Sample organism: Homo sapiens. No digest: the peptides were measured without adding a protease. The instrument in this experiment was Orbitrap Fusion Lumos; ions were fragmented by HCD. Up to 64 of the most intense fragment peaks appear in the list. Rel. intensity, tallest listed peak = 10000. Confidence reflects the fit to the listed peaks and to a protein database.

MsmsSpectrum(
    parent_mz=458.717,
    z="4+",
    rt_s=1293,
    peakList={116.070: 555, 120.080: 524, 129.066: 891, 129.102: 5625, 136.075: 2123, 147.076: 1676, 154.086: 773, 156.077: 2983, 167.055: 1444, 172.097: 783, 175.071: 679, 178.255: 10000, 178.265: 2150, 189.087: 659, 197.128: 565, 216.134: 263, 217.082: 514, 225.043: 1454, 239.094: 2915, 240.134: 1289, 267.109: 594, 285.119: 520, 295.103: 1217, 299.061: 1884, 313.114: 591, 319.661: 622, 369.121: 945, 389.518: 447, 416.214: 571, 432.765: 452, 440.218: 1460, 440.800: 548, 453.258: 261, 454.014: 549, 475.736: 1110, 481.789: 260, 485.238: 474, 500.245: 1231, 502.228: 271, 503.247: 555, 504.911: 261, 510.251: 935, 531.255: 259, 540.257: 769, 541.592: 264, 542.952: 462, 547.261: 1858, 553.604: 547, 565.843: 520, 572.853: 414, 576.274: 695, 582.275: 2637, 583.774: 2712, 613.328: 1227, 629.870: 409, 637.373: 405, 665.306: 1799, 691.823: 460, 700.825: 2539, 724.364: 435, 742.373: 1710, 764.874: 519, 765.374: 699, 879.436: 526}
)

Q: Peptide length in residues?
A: The peptide has 16 residues.

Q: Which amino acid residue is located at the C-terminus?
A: Histidine (H)

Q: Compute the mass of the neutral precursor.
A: Multiplying (m/z − 1.00728) by 4 gives a neutral mass of 1830.839 Da.

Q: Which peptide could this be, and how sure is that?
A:
* SSEKAYSEAHEISKEH, 0.99

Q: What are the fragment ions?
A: 156.08 [y1 +H] | 285.12 [y2 +E] | 500.25 [y4 +SK] | 613.33 [y5 +I] | 742.37 [y6 +E] | 879.44 [y7 +H] | 440.22 [y7(2+)] | 475.74 [y8(2+) +A] | 540.26 [y9(2+) +E] | 583.77 [y10(2+) +S] | 389.52 [y10(3+)] | 665.31 [y11(2+) +Y] | 700.83 [y12(2+) +A] | 764.87 [y13(2+) +K] | 510.25 [y13(3+)] | 582.28 [y15(3+) +SE] | 175.07 [b2 +SS] | 503.25 [b5 +EKA] | 267.11 [y2-18] | 724.36 [y6-18] | 531.26 [y9-18(2+)] | 691.82 [y12-18(2+)] | 485.24 [b5-18] | 147.08 [a2] | 189.09 [int SE-28] | 216.13 [int SK] | 217.08 [int SE] | 416.21 [int SEKA] | 136.08 [immonium Y] | 765.37 [y13(2+)+i]

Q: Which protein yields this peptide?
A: 14-3-3 protein gamma (YWHAG, P61981), residues 149 to 164.